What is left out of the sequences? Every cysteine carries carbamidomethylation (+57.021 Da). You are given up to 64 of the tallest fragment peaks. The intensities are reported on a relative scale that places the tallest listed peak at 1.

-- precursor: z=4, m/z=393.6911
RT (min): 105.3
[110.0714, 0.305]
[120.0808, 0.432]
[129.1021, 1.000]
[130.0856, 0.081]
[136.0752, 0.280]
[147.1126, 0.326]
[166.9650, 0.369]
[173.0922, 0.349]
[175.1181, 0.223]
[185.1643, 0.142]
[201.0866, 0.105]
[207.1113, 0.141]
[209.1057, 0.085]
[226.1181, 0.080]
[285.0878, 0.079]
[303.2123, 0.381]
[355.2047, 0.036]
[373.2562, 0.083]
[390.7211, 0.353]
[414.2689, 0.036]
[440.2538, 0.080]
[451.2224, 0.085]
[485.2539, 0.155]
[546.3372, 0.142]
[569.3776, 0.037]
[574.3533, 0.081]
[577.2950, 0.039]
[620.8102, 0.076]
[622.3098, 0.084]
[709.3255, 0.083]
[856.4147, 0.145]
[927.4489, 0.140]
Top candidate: MAEANKAFSHYRF
Conf.: strong, 90%
Monoisotopic mass: 1570.7351 Da
Precursor mass error: +0.1 ppm
Intensity explained: 27%
Backbone bonds with an ion: 5 of 12
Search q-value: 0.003
Protein match: Small ribosomal subunit protein uS7 (rpsG, Q88QN9)
Location: 144-156
Species: Pseudomonas putida
Measured neutral mass: 1570.735 Da
Residues the ladder does not order: M1-E3, A4-K6, F8-S9, Y11-F13
Peaks accounted for:
[110.0714, 0.305] imm H
[120.0808, 0.432] imm F
[129.1021, 1.000] ?
[130.0856, 0.081] ?
[136.0752, 0.280] imm Y
[147.1126, 0.326] ?
[166.9650, 0.369] ?
[173.0922, 0.349] ?
[175.1181, 0.223] ?
[185.1643, 0.142] ?
[201.0866, 0.105] ?
[207.1113, 0.141] ?
[209.1057, 0.085] ?
[226.1181, 0.080] ?
[285.0878, 0.079] ?
[303.2123, 0.381] ?
[355.2047, 0.036] ?
[373.2562, 0.083] ?
[390.7211, 0.353] ?
[414.2689, 0.036] ?
[440.2538, 0.080] ?
[451.2224, 0.085] ?
[485.2539, 0.155] y3
[546.3372, 0.142] ?
[569.3776, 0.037] ?
[574.3533, 0.081] ?
[577.2950, 0.039] ?
[620.8102, 0.076] y10(2+)
[622.3098, 0.084] y4
[709.3255, 0.083] ?
[856.4147, 0.145] y6
[927.4489, 0.140] y7

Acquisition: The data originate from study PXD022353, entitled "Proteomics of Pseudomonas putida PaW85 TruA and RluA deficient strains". Source species: Pseudomonas putida KT2440. Sample details: strain: PaW85 (KT2440 isogenic); material: whole cells; genotype: truA deletion; medium: M9 glucose + casamino acids; time: mid-log phase. Digestion: trypsin. What were the spectra measured on? LTQ Orbitrap XL.